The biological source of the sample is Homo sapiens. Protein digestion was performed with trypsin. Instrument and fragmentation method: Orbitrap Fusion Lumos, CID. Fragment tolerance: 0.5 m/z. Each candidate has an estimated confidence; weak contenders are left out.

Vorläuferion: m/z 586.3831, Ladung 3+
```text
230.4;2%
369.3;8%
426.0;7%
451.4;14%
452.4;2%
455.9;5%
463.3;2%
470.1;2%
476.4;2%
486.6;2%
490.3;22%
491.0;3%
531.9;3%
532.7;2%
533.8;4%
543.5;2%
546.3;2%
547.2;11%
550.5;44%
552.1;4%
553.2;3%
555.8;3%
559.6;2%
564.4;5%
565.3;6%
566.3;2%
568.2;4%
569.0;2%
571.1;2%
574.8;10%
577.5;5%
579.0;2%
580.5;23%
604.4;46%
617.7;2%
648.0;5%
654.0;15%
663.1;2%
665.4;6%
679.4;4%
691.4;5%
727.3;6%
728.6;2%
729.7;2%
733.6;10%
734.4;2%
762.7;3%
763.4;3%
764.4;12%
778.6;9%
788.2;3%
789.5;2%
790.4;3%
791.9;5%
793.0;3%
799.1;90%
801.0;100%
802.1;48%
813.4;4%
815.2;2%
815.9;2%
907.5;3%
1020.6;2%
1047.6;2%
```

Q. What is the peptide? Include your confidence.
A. (tmtpro)-K(tmtpro)IELDVK(tmtpro) (prob. 0.99)

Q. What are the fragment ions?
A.
* 451.4 = y1
* 452.4 = y1 isotope
* 490.3 = b3 2+
* 547.2 = b4 2+
* 550.5 = y2
* 580.5 = precursor-H2O 3+
* 604.4 = b5 2+
* 654.0 = b6 2+
* 665.4 = y3
* 778.6 = y4
* 907.5 = y5
* 1020.6 = y6

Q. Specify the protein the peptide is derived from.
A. BAR/IMD domain-containing adapter protein 2-like 1 (BAIAP2L1, Q9UHR4), residues 107 to 113.